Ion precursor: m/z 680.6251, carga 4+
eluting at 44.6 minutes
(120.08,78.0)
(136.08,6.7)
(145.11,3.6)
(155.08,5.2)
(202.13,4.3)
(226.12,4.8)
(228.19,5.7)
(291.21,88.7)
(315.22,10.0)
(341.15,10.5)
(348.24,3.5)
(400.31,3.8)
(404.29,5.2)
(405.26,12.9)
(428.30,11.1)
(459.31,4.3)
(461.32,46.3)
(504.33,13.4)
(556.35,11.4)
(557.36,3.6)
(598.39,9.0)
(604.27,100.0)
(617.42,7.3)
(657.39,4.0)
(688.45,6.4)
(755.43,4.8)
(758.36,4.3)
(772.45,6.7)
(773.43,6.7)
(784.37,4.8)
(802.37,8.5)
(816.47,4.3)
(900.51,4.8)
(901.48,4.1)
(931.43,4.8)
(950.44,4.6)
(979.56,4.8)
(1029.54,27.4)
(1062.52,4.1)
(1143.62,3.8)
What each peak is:
291.21,y(1) +K[iTRAQ4plex]
405.26,y(2) +N
504.33,y(3) +V
617.42,y(4) +L
688.45,y(5) +A
202.13,b(1) +[iTRAQ4plex]-G
315.22,b(2) +L
428.30,b(3) +L
556.35,b(4) +Q
657.39,b(5) +T
772.45,b(6) +D
900.51,b(7) +Q
1029.54,b(8) +E
901.48,y(16)-H2O 2+
400.31,a(3)
226.12,internal PGA
120.08,Imm-F
Sequence: [iTRAQ4plex]-GLLQTDQELFSTPGADTIALVNK[iTRAQ4plex]
Confidence in the match: 98%
Mods: an iTRAQ 4-plex tag on the N-terminus and an iTRAQ 4-plex tag on K23 | Elemental formula: C115[13C]6H199N29[15N]2O39 | Precursor mass error: +1.1 ppm | Bonds covered: 13 of 22

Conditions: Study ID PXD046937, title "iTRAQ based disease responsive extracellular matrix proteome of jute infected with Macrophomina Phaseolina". The biological material was derived from Corchorus olitorius. Recorded for this sample: run type: fraction series; material: seedling extracellular matrix; extract: CaCl2-extracted cell wall proteins; itraq mix: uninfected control (114), Macrophomina phaseolina infected 24 h (115), 48 h (116), 96 h (117); fraction: SCX fraction 2. Proteolysis: trypsin. Source instrument: TripleTOF 6600.